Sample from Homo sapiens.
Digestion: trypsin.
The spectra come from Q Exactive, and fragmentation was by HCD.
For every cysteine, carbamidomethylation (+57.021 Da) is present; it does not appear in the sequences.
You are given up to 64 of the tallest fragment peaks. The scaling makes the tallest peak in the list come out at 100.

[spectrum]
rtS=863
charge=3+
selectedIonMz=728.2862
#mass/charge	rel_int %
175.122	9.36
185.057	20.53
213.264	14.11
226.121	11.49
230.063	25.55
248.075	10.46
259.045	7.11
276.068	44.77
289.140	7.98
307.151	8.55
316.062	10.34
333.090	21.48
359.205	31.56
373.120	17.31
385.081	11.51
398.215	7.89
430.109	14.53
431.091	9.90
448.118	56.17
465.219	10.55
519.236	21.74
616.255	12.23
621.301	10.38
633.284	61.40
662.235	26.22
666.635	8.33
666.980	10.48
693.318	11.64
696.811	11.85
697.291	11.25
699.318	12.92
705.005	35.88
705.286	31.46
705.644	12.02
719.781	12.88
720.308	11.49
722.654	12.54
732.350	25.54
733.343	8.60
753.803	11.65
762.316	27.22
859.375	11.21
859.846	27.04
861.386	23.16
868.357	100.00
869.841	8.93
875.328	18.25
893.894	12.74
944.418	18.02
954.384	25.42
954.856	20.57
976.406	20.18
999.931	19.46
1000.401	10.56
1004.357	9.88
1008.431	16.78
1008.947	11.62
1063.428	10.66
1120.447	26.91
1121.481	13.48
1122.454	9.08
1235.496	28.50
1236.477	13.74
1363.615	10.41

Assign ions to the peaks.
175.12 (y1), 276.07 (b2), 333.09 (b3), 359.21 (y3), 373.12 (internal PDC), 430.11 (b4-H2O), 448.12 (b4), 519.24 (y4), 616.26 (y5-NH3), 633.28 (y5), 732.35 (y6), 753.80 (y13-NH3++), 762.32 (y13++), 859.85 (y15-NH3++), 861.39 (y7), 868.36 (y15++), 954.38 (y17++), 976.41 (y8), 1063.43 (y9), 1120.45 (y10), 1235.50 (y11), 1363.62 (y12)

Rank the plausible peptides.
CDGDPDCKDGSDEVNCPSR
P(correct): 0.99

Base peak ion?
That peak, m/z 868.357, is y15++: the last 15 residues (PDCKDGSDEVNCPSR), charge 2+.